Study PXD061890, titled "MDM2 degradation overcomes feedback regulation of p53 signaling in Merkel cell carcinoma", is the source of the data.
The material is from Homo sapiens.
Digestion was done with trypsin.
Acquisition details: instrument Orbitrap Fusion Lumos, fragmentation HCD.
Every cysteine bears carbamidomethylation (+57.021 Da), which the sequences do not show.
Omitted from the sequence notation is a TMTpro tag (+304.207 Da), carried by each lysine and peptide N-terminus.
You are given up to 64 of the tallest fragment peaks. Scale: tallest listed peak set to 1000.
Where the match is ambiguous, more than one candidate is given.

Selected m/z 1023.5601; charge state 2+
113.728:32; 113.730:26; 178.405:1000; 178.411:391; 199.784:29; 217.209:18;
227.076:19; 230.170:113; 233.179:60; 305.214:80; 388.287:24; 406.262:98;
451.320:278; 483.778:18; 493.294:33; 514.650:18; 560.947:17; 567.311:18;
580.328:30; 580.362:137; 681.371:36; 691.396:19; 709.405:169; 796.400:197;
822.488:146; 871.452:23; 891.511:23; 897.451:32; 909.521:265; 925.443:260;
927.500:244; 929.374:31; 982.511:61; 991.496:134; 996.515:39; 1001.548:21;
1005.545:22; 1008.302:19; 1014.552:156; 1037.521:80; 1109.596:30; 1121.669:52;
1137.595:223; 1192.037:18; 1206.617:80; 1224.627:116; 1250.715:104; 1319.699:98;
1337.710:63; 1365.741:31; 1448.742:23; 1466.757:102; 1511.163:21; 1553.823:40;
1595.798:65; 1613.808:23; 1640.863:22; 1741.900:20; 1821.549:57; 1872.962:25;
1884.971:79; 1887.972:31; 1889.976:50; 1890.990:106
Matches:
* TSSTDEVLSLEEK	99%
Mods: only the fixed ones | Monoisotopic mass: 2045.1025 Da | Error: +1.5 ppm | Intensity explained: 51% | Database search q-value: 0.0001 | Species: Homo sapiens | Order not fixed by the main ion series: V7-L8
Identified fragments:
305.214,tag ion
406.262,b1
451.320,y1
493.294,b2
580.328,b3
580.362,y2
681.371,b4
691.396,y3-H2O
709.405,y3
796.400,b5
822.488,y4
891.511,y5-H2O
897.451,a6
909.521,y5
925.443,b6
1014.552,parent-H2O++
1109.596,a8
1121.669,y7
1137.595,b8
1206.617,b9-H2O
1224.627,b9
1250.715,y8
1319.699,b10-H2O
1337.710,b10
1365.741,y9
1448.742,b11-H2O
1466.757,b11
1553.823,y11
1595.798,b12
1640.863,y12